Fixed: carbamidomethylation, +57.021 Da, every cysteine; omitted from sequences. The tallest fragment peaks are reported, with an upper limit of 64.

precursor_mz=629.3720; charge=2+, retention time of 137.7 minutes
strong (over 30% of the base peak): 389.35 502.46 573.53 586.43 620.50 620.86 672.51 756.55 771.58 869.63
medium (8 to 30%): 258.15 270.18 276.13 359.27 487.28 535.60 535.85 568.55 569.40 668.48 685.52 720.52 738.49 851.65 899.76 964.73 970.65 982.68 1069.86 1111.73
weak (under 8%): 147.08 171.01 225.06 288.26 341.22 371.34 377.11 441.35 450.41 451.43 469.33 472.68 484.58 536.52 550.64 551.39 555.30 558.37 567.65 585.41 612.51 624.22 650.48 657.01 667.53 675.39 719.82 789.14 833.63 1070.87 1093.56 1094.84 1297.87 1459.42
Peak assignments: 147.08 -> y1, 258.15 -> y2-H2O, 270.18 -> b3-H2O, 276.13 -> y2, 288.26 -> b3, 341.22 -> b4-H2O, 359.27 -> b4, 371.34 -> y3-H2O, 389.35 -> y3, 441.35 -> y8-H2O++, 450.41 -> y8++, 469.33 -> b5-H2O, 487.28 -> b5, 502.46 -> y4, 535.60 -> y10++, 558.37 -> a6, 568.55 -> b6-H2O, 569.40 -> b6-NH3, 573.53 -> y5, 586.43 -> b6, 620.50 -> precursor-H2O++, 667.53 -> b7-H2O, 668.48 -> b7-NH3, 672.51 -> y6, 685.52 -> b7, 738.49 -> b8-H2O, 756.55 -> b8, 771.58 -> y7, 851.65 -> b9-H2O, 869.63 -> b9, 899.76 -> y8, 964.73 -> b10-H2O, 970.65 -> y9, 982.68 -> b10, 1069.86 -> y10, 1070.87 -> y10 isotope, 1094.84 -> b11-NH3, 1111.73 -> b11
Proposed sequence: STVAQVVAILEK - 0.99
Modified residues: none; Calculated mass: 1256.7340 Da; Error: -3.6 ppm; Bonds covered: 10 of 11; From protein: ATP synthase subunit alpha (atpA, A0A975GEX2); Neutral mass: 1256.729 Da; Stretches of unproven order: S1-T2

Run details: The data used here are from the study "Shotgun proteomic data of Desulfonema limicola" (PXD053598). The material is from Desulfonema limicola str. Jadebusen. Conditions of this sample: strain: Jadebusen; material: cells; extract: whole-cell urea/thiourea lysate, tryptic in-solution digest (shotgun). Proteolytic enzyme: trypsin. The mass spectrometer used for acquisition was Bruker Daltonics amaZon series. Fragment tolerance: 0.5 m/z.